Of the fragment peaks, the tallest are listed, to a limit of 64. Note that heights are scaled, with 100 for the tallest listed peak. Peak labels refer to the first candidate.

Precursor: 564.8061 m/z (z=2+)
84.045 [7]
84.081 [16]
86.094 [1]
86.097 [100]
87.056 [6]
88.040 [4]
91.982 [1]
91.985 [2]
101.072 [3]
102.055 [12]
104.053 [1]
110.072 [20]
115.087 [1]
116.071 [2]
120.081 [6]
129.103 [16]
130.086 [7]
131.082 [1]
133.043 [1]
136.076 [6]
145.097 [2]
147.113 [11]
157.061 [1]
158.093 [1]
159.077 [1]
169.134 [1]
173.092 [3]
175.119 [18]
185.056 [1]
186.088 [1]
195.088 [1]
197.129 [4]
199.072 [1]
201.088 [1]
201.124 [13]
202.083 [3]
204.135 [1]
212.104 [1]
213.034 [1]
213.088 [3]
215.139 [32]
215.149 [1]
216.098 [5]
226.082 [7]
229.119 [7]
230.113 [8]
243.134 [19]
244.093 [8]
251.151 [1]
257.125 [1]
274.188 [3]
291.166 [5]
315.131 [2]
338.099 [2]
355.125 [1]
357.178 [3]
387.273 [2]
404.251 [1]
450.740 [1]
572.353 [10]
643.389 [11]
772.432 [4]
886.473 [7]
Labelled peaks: 84.045 -> immonium E-H2O, 86.097 -> immonium L/I, 87.056 -> immonium N, 101.072 -> immonium Q, 102.055 -> immonium E, 158.093 -> y1-NH3, 173.092 -> int. EA-CO, 175.119 -> y1, 186.088 -> int. GQ, 201.088 -> int. EA, 215.139 -> a2, 216.098 -> int. EN-CO, 226.082 -> int. EN-H2O, 243.134 -> b2, 244.093 -> int. EN, 257.125 -> int. AGQ, 274.188 -> y2, 315.131 -> int. NEA, 357.178 -> b3, 387.273 -> y3, 572.353 -> y5, 643.389 -> y6, 772.432 -> y7, 886.473 -> y8
Best hit: IENEAGQLVR (99%)
Modified residues: none
Intensity explained: 63%
Protein: Basal-body rod modification protein FlgD (flgD, A0A191W5M8)
Position in protein: 138-147
Protein's organism: Vibrio anguillarum
Observed mass: 1127.598 Da
Residues the ladder does not order: I1-E2, G6-Q7

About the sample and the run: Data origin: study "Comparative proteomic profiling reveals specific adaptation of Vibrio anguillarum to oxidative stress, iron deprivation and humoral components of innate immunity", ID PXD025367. The sample was prepared from Vibrio anguillarum. Proteolysis: trypsin. Data were collected with HCD fragmentation on Q Exactive.